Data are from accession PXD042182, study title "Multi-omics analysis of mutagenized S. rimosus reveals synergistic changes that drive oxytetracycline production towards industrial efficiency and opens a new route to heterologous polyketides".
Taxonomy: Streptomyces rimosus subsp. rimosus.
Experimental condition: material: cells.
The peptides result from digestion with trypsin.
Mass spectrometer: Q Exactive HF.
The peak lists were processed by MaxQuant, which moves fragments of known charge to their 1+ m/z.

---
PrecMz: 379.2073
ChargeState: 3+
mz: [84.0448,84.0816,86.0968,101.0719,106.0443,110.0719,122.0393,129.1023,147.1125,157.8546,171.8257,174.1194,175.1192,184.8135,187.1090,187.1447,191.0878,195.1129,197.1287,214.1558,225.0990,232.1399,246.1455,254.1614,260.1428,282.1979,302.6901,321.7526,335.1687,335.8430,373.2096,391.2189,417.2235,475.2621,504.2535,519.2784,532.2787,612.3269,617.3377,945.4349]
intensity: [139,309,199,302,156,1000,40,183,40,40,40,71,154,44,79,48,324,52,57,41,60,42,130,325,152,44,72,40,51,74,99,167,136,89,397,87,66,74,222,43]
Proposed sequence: RPHQLSGGQR
Assignment confidence: very high, 99%
Error: -0.5 ppm
Explained intensity: 59%
Bond coverage: 6 of 9
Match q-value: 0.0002
Protein: Lipoprotein-releasing system ATP-binding protein LolD (lolD1, A0ABY3YWR4)
Protein's organism: Streptomyces rimosus
Neutral mass: 1134.600 Da
Peaks accounted for:
110.0719 Imm-H
504.2535 y5
254.1614 b2
101.0719 Imm-Q
617.3377 y6
86.0968 Imm-L/I
391.2189 b3
175.1192 y1
260.1428 b4 2+
84.0448 Imm-Q-NH3
417.2235 y4
519.2784 b4
187.1090 b3-H2O 2+